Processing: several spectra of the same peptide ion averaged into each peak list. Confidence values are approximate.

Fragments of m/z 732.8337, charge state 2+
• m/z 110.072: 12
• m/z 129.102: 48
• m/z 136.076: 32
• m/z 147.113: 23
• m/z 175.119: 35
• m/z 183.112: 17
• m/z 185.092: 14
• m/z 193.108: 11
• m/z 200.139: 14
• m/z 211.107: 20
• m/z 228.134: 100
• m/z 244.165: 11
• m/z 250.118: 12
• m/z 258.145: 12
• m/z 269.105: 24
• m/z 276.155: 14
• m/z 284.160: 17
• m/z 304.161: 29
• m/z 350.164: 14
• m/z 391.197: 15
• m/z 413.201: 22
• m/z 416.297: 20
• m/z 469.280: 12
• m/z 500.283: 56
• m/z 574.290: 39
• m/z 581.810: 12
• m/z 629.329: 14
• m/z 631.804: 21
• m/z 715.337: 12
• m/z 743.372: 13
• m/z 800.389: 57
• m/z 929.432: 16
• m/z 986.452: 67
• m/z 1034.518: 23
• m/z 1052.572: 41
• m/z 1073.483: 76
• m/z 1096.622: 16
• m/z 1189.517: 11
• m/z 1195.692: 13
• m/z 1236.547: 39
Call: SN(+0.98)DVREPFNEEK
Confidence: 0.90
PTMs: deamidation on N2
Molecular formula: C61H93N17O25
Theoretical neutral mass: 1463.6529 Da
Intensity explained: 16%
Species: Escherichia coli
Fragment assignments: 129.10 (y1-H2O) | 574.29 (y9^2+) | 147.11 (y1) | 631.80 (y10^2+) | 276.16 (y2) | 258.15 (y2-H2O) | 1189.52 (b10)

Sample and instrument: This sample is of Escherichia coli origin. Fragmentation | HCD.